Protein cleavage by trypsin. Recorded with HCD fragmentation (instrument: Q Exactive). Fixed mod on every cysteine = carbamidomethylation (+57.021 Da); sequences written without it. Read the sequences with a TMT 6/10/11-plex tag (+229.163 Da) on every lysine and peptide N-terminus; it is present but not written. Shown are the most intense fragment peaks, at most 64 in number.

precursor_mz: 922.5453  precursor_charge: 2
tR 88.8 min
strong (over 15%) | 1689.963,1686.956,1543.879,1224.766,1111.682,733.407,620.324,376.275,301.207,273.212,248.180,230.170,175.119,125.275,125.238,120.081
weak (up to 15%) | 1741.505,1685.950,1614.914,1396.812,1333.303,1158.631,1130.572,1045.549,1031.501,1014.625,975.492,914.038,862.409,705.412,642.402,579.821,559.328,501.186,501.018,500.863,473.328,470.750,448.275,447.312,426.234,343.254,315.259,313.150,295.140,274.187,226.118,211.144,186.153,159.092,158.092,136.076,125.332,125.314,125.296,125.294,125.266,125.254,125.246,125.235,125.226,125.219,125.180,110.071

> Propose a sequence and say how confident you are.
  AFGDIPSQLVVSLLR - confident

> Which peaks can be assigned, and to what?
175.12 is y1; 1014.63 is y9; 1111.68 is y10; 1224.77 is y11; 1396.81 is y13; 1543.88 is y14; 301.21 is b1; 448.28 is b2; 620.32 is b4; 733.41 is b5; 1045.55 is b8; 1158.63 is b9; 158.09 is y1-NH3; 273.21 is a1; 705.41 is a5; 914.04 is parent-NH3^2; 211.14 is int(IP); 295.14 is int(PSQ-H2O); 313.15 is int(PSQ); 426.23 is int(IPSQ); 120.08 is imm. F; 230.17 is tag ion

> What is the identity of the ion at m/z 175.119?
m/z: 175.119 | Ion: y1 | Description: the last residue (R), charge 1+

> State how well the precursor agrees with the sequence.
Referenced to the computed m/z of 922.5458, the error is -0.5 ppm.

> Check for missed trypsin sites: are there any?
Missed sites: 0.